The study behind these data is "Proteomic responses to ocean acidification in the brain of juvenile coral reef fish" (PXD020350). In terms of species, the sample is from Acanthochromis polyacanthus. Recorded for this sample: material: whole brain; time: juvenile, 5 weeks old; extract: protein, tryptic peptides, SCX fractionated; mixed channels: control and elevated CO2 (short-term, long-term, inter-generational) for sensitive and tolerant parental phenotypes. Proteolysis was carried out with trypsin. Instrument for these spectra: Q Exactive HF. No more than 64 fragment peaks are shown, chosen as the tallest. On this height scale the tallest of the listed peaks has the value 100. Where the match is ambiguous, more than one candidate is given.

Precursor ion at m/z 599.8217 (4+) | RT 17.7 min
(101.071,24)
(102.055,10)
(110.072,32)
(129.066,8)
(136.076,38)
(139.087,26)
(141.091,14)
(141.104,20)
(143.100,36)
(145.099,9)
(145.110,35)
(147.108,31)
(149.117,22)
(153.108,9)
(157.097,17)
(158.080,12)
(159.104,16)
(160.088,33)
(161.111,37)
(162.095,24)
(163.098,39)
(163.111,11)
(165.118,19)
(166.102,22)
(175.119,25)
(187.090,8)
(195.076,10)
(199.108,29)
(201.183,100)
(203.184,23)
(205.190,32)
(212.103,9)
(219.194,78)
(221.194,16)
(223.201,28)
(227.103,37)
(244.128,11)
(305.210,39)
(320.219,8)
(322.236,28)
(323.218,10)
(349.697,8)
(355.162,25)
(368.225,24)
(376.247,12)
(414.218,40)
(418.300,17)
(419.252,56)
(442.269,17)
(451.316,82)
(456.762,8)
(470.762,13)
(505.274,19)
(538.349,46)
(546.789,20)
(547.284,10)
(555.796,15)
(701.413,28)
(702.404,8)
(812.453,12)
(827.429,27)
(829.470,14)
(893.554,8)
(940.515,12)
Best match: (itraq8)-HGAGAEISTVNPEQYSK(itraq8) [99%]
Modifications: an iTRAQ 8-plex tag on the N-terminus and an iTRAQ 8-plex tag on K17
Elemental formula: C90[13C]14H166N28[15N]2O34
Monoisotopic mass: 2395.2593 Da
Share of listed intensity explained: 31%
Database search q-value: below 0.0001
Order taken from the database: G2-A5, S8-E13
Peak annotations:
(101.071,24) <Q immonium>
(102.055,10) <E immonium>
(110.072,32) <H immonium>
(129.066,8) <unknown>
(136.076,38) <Y immonium>
(139.087,26) <unknown>
(141.091,14) <unknown>
(141.104,20) <unknown>
(143.100,36) <unknown>
(145.099,9) <unknown>
(145.110,35) <unknown>
(147.108,31) <unknown>
(149.117,22) <unknown>
(153.108,9) <unknown>
(157.097,17) <unknown>
(158.080,12) <unknown>
(159.104,16) <unknown>
(160.088,33) <unknown>
(161.111,37) <unknown>
(162.095,24) <unknown>
(163.098,39) <unknown>
(163.111,11) <unknown>
(165.118,19) <unknown>
(166.102,22) <unknown>
(175.119,25) <unknown>
(187.090,8) <unknown>
(195.076,10) <unknown>
(199.108,29) <unknown>
(201.183,100) <unknown>
(203.184,23) <unknown>
(205.190,32) <unknown>
(212.103,9) <unknown>
(219.194,78) <unknown>
(221.194,16) <unknown>
(223.201,28) <unknown>
(227.103,37) <unknown>
(244.128,11) <unknown>
(305.210,39) <intact tag>
(320.219,8) <unknown>
(322.236,28) <unknown>
(323.218,10) <unknown>
(349.697,8) <b5++>
(355.162,25) <int(PEQ)>
(368.225,24) <unknown>
(376.247,12) <unknown>
(414.218,40) <b6++>
(418.300,17) <unknown>
(419.252,56) <unknown>
(442.269,17) <b1>
(451.316,82) <y1>
(456.762,8) <unknown>
(470.762,13) <b7++>
(505.274,19) <b8-H2O++>
(538.349,46) <y2>
(546.789,20) <unknown>
(547.284,10) <unknown>
(555.796,15) <b9-H2O++>
(701.413,28) <y3>
(702.404,8) <unknown>
(812.453,12) <unknown>
(827.429,27) <b6>
(829.470,14) <y4>
(893.554,8) <unknown>
(940.515,12) <b7>